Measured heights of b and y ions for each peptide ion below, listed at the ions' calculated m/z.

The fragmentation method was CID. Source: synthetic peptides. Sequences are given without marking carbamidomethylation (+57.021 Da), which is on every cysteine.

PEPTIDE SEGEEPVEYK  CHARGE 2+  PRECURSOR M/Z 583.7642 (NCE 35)
217.082 22 b2
274.103 4 b3
310.176 13 y2
382.695 1 y6^2
403.146 10 b4
439.219 9 y3
447.216 2 y7^2
475.727 3 y8^2
532.189 17 b5
538.287 4 y4
540.248 10 y9^2
629.241 2 b6
635.340 48 y5
728.310 9 b7
764.383 38 y6
857.352 15 b8
893.425 7 y7
950.447 100 y8
1020.416 10 b9

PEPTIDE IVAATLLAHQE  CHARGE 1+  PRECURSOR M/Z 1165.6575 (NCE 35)
413.178 11 y3
456.282 2 b5
484.215 8 y4
569.366 8 b6
597.299 8 y5
682.450 5 b7
710.383 5 y6
753.487 9 b8
811.431 5 y7
882.468 5 y8
890.546 41 b9
953.505 7 y9
1018.604 100 b10
1052.573 1 y10

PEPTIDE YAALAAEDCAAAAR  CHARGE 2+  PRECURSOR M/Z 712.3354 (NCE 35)
235.108 8 b2
246.156 8 y2
306.145 18 b3
317.193 18 y3
388.230 14 y4
419.229 13 b4
459.267 8 y5
490.266 28 b5
503.225 2 y10^2
559.767 8 y11^2
561.303 22 b6
595.285 23 y12^2
619.298 14 y6
630.804 2 y13^2
690.346 19 b7
734.325 38 y7
805.373 9 b8
863.368 54 y8
934.405 100 y9
965.403 5 b9
1005.442 74 y10
1036.440 12 b10
1107.478 22 b11
1118.526 11 y11
1178.515 14 b12
1189.563 4 y12
1249.552 9 b13

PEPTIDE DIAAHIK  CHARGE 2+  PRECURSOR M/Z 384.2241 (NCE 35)
147.113 3 y1
229.118 20 b2
234.650 1 y4^2
260.197 6 y2
270.169 2 y5^2
300.155 5 b3
326.711 19 y6^2
371.193 1 b4
397.256 4 y3
468.293 20 y4
508.251 6 b5
539.330 100 y5
621.336 5 b6

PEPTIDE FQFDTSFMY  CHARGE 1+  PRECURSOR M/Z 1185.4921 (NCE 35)
423.203 3 b3
538.230 9 b4
547.222 1 y4
639.277 16 b5
648.270 4 y5
726.309 12 b6
763.297 2 y6
873.378 54 b7
910.365 15 y7
1004.418 100 b8

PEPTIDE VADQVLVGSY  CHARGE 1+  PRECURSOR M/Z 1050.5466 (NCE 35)
414.198 6 b4
513.267 10 b5
538.287 8 y5
626.351 48 b6
637.356 4 y6
725.419 100 b7
765.414 5 y7
782.441 29 b8
869.473 56 b9
880.441 2 y8

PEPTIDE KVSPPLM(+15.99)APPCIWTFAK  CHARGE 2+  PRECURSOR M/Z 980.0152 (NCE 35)
315.203 1 b3
365.218 2 y3
466.266 4 y4
595.805 3 y10^2
622.392 2 b6
652.345 5 y5
654.346 3 b12^2
747.386 2 b13^2
765.429 3 y6
769.428 3 b7
774.391 6 y13^2
797.910 2 b14^2
822.917 100 y14^2
840.465 10 b8
866.433 23 y15^2
871.444 4 b15^2
906.962 10 b16^2
915.968 2 y16^2
925.460 2 y7
937.518 3 b9
1022.513 2 y8
1119.566 33 y9
1190.603 14 y10
1194.601 1 b11
1307.685 3 b12
1337.638 4 y11
1450.722 1 y12
1493.764 3 b13
1547.775 3 y13
1594.812 2 b14
1644.828 4 y14
1741.880 2 b15

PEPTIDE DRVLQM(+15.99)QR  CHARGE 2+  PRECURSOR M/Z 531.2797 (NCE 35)
272.135 4 b2
473.766 100 y7^2
484.288 4 b4
612.346 4 b5
790.424 4 y6

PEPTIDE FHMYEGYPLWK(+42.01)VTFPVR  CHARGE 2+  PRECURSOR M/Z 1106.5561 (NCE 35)
371.240 6 y3
416.175 9 b3
513.213 1 b8^2
518.309 6 y4
579.238 3 b4
619.356 11 y5
708.281 9 b5
718.425 10 y6
752.919 2 y12^2
765.302 6 b6
797.382 1 b12^2
888.530 14 y7
928.366 63 b7
1025.419 3 b8
1033.022 6 y16^2
1074.609 19 y8
1138.503 8 b9
1187.693 2 y9
1284.746 100 y10
1324.582 10 b10
1447.810 12 y11
1494.688 11 b11
1504.831 31 y12
1593.756 8 b12
1633.874 14 y13
1694.804 4 b13
1796.937 10 y14
1841.872 13 b14
1927.978 12 y15